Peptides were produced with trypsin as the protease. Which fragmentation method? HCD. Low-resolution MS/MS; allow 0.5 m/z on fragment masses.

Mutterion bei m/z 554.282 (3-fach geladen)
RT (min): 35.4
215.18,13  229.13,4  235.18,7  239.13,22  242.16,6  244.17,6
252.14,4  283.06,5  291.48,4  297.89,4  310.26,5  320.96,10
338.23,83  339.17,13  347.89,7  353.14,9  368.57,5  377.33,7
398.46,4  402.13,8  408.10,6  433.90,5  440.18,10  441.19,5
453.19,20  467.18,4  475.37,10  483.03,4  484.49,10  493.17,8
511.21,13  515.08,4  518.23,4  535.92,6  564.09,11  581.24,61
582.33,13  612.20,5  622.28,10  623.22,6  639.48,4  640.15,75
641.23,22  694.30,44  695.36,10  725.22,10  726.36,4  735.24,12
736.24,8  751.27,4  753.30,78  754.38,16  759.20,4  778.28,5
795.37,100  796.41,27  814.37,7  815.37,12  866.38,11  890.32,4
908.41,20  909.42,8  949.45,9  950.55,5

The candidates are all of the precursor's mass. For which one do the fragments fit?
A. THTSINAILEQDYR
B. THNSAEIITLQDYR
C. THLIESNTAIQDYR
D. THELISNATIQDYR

It's B: THNSAEIITLQDYR. A count of matched b and y ions gives 6 for A, 20 for B, 13 for C and 14 for D.

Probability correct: 99%
Fragment assignments: 338.23 y2 +YR; 453.19 y3 +D; 581.24 y4 +Q; 694.30 y5 +L; 795.37 y6 +T; 908.41 y7 +I; 239.13 b2 +TH; 353.14 b3 +N; 440.18 b4 +S; 511.21 b5 +A; 640.15 b6 +E; 753.30 b7 +I; 377.33 b7++; 866.38 b8 +I; 433.90 b8++; 484.49 b9++ +T; 493.17 b5-H2O; 622.28 b6-H2O; 949.45 b9-H2O; 475.37 b9-H2O++; 612.20 a6; 582.33 y4 isotope; 641.23 b6 isotope; 695.36 y5 isotope; 754.38 b7 isotope; 796.41 y6 isotope; 909.42 y7 isotope; 950.55 b9-H2O isotope